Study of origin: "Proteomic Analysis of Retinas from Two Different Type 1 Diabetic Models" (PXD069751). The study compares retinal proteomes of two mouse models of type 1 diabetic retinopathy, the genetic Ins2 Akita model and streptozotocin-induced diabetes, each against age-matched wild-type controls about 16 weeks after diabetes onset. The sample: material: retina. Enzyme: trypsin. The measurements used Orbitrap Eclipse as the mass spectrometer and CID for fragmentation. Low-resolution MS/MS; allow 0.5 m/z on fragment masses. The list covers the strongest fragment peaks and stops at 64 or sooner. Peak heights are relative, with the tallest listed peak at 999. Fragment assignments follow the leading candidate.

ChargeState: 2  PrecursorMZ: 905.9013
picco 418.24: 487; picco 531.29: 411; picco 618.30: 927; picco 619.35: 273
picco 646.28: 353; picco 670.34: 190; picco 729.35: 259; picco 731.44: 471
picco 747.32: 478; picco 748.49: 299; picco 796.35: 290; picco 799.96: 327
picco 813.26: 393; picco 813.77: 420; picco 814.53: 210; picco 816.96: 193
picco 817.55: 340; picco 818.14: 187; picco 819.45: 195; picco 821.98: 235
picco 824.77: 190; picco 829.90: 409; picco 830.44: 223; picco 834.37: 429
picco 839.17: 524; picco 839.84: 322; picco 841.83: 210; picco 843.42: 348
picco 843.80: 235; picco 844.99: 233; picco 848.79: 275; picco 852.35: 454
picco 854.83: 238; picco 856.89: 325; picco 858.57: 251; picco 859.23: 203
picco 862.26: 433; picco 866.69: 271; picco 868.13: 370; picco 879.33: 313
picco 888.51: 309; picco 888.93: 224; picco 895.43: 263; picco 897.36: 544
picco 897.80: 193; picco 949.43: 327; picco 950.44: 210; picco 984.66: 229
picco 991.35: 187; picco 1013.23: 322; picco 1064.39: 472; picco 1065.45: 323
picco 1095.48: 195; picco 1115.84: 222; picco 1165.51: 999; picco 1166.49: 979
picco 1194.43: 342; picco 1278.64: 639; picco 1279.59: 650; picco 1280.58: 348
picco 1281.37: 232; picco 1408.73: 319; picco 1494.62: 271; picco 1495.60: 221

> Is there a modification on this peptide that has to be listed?
No modification to report.

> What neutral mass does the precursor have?
1809.788 Da, the result of (m/z minus 1.00728) times 2.

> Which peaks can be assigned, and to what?
y3 = 418.24 | y4 = 531.29 | y5 = 618.30 | y6 = 731.44 | y7 = 834.37 | y8 = 949.43 | y9 = 1064.39 | y10 = 1165.51 | y11 = 1278.64 | y13 = 1494.62 | y14^2 = 813.26 | b6 = 646.28 | b7 = 747.32 | b8 = 862.26 | b7-18 = 729.35 | y5+i = 619.35 | b7+i = 748.49 | y8+i = 950.44 | y9+i = 1065.45 | y13+i = 1495.60

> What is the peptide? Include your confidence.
{"GQMSEITDDCLSLQDR": 0.99}

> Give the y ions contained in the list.
y3, y4, y5, y6, y7, y8, y9, y10, y11, y13 and y14.

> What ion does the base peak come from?
The ion observed at m/z 1165.51 is y10. It represents the last 10 residues (TDDCLSLQDR), charge 1+.

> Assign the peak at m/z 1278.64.
The peak at m/z 1278.64 is y11: the last 11 residues (ITDDCLSLQDR), charge 1+.